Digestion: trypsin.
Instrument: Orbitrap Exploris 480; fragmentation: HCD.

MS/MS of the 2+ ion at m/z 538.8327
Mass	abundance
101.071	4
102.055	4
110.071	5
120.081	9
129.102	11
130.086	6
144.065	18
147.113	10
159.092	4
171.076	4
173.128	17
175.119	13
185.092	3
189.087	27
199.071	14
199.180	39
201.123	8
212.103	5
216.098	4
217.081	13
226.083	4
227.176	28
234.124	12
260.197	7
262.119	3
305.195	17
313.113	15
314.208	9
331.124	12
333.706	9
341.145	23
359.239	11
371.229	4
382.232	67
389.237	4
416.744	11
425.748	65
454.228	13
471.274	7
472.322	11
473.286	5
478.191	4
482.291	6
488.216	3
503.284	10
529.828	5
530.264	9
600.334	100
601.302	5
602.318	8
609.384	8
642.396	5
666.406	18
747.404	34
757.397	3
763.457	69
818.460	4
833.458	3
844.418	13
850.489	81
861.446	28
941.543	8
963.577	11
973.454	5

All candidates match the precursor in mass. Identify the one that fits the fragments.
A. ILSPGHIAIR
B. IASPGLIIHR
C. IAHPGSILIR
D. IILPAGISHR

The answer is A. Matched b and y ion counts: 15 for A, 3 for B, 3 for C and 6 for D.

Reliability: confident
Explained peaks:
y_1	175.119
y_3	359.239
y_4	472.322
y_5	609.384
y_5 2+	305.195
y_6	666.406
y_6 2+	333.706
y_7	763.457
y_7 2+	382.232
y_8	850.489
y_8 2+	425.748
y_9	963.577
y_9 2+	482.291
b_2	227.176
b_3	314.208
y_8-NH3	833.458
y_8-H2O 2+	416.744
y_9-H2O 2+	473.286
a_2	199.180
precursor-H2O 2+	529.828
int(LS-CO)	173.128
int(SP)	185.092
int(LS)	201.123
imm. H	110.071
Probably co-isolated: DTNFPNEIK (2+), giving y_1 147.113, b_2 217.081, y_2 260.197, b_3 331.124, y_3 389.237, b_4 478.191, y_4 503.284, y_5 600.334, y_6 747.404, y_7 861.446